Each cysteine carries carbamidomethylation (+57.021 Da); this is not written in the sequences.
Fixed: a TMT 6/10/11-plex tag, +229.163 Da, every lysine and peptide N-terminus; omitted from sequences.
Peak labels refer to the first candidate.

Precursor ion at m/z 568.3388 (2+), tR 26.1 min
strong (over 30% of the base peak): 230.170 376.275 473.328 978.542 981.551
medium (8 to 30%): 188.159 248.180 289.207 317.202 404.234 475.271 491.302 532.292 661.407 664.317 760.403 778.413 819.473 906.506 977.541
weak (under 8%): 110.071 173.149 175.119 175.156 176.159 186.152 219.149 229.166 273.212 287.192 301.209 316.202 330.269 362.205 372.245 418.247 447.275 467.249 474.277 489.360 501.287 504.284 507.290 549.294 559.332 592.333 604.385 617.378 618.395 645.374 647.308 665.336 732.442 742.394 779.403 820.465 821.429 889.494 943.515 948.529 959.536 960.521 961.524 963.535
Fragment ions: 376.275 -> y1; 491.302 -> y2; 604.385 -> y3; 661.407 -> y4; 732.442 -> y5; 819.473 -> y6; 317.202 -> b1; 404.234 -> b2; 475.271 -> b3; 532.292 -> b4; 645.374 -> b5; 760.403 -> b6; 474.277 -> y2-NH3; 742.394 -> b6-H2O; 289.207 -> a1; 447.275 -> a3; 617.378 -> a5; 559.332 -> p-H2O²⁺; 230.170 -> whole tag
Putative peptide: SSAGLDK [firm]
Modified residues: only the fixed ones
Theoretical neutral mass: 1134.6650 Da
Intensity explained: 50%
Observed mass: 1134.663 Da

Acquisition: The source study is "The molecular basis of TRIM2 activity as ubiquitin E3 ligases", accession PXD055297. Organisms in this study: Homo sapiens and Mus musculus. Enzyme: trypsin. Fragmentation by HCD.